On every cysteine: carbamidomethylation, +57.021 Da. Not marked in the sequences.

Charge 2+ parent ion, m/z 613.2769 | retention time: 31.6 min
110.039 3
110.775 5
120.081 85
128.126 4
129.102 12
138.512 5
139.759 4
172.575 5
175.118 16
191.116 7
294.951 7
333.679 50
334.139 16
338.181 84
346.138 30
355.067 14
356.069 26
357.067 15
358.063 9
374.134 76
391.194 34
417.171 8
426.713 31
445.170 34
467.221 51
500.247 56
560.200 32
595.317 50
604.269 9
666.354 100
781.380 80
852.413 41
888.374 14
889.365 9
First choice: (-17.03)-QDFADAKEYR (0.99)
Mods: cyclisation to pyroglutamate on the N-terminus; Monoisotopic mass: 1224.5411 Da; Matched intensity: 87%; Bond coverage: 8 of 9; Precursor neutral mass: 1224.539 Da
Annotated peaks: 120.08 = imm F; 175.12 = y1; 333.68 = y5²⁺; 334.14 = internal-DFA; 338.18 = y2; 346.14 = a3; 374.13 = b3; 391.19 = y6²⁺; 426.71 = y7²⁺; 445.17 = b4; 467.22 = y3; 500.25 = y8²⁺; 560.20 = b5; 595.32 = y4; 604.27 = parent-H2O²⁺; 666.35 = y5; 781.38 = y6; 852.41 = y7; 888.37 = b8

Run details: Origin (species): Homo sapiens. Digestion: trypsin. The fragmentation method was HCD.